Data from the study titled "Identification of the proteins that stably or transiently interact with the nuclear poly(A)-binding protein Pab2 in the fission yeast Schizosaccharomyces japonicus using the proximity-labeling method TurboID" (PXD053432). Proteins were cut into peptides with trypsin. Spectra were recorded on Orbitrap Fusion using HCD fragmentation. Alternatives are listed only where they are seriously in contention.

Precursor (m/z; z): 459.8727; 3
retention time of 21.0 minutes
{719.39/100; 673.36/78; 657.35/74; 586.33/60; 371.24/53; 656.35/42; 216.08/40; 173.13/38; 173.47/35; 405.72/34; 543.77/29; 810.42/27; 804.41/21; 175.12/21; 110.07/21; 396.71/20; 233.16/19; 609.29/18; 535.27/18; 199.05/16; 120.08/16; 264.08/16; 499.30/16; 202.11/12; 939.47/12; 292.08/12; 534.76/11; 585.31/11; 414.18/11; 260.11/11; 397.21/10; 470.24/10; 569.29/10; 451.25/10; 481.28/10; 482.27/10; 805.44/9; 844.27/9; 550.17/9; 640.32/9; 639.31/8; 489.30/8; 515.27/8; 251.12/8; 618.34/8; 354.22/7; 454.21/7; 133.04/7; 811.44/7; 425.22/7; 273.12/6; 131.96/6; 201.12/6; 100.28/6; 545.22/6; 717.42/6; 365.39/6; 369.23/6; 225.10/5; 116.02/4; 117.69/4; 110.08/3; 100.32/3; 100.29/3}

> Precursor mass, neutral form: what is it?
1376.596 Da, where the mass equals 3 times (m/z − 1.00728).

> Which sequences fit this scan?
C(cam)MFEHSSQPVR
Confidence in the match: confident, 99%

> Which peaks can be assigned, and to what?
175.12 (y_1) | 371.24 (y_3) | 499.30 (y_4) | 586.33 (y_5) | 673.36 (y_6) | 810.42 (y_7) | 405.72 (y_7 2+) | 939.47 (y_8) | 470.24 (y_8 2+) | 543.77 (y_9 2+) | 609.29 (y_10 2+) | 292.08 (b_2) | 482.27 (y_4-NH3) | 396.71 (y_7-H2O 2+) | 534.76 (y_9-H2O 2+) | 133.04 (a_1) | 264.08 (a_2) | 225.10 (internal-HS) | 414.18 (internal-FEH) | 545.22 (internal-MFEH) | 110.07 (imm(H)) | 120.08 (imm(F))